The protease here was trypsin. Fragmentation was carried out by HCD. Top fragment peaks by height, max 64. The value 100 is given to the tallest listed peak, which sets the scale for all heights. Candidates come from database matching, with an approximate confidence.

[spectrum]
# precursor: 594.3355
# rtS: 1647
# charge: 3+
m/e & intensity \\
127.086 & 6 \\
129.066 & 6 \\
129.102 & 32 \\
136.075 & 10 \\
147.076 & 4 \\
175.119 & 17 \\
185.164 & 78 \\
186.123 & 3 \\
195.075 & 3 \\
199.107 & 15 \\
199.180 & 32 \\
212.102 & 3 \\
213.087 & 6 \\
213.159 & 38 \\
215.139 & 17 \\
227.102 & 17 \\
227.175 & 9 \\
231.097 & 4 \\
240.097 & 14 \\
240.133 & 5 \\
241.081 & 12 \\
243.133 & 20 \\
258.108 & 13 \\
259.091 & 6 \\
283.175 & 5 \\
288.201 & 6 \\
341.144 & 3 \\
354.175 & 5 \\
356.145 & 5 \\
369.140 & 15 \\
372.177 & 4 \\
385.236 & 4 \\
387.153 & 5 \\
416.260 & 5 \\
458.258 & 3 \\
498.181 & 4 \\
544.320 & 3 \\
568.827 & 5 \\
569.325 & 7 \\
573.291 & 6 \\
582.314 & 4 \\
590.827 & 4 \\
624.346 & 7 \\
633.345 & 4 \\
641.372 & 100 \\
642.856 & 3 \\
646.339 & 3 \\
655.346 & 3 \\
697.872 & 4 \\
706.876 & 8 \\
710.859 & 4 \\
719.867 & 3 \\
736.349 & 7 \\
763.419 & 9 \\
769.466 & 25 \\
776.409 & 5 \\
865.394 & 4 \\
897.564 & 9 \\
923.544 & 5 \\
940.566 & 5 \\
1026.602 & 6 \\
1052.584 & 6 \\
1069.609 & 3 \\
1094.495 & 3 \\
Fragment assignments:
* 641.37 = y5
* 769.47 = y6
* 175.12 = y1
* 369.14 = EEQ-H2O internal
* 763.42 = y12^2
* 897.56 = y7
* 706.88 = y11^2
* 624.35 = y5-NH3
* 569.33 = y9-NH3^2
* 288.20 = y2
* 1026.60 = y8
* 387.15 = EEQ internal
* 416.26 = y3
* 354.18 = PQQ internal
* 568.83 = y9-H2O^2
* 697.87 = y11-H2O^2
* 372.18 = LEE internal
* 385.24 = y6^2
* 633.35 = y10-H2O^2
* 544.32 = y4
Best candidate: [+43.0058]-VLLEEQEKKPQQLR
How sure: low
Other candidates: VLLEEQEK[+43.0058]KPQQLR [low]
Positional isomers that this scan does not fully resolve.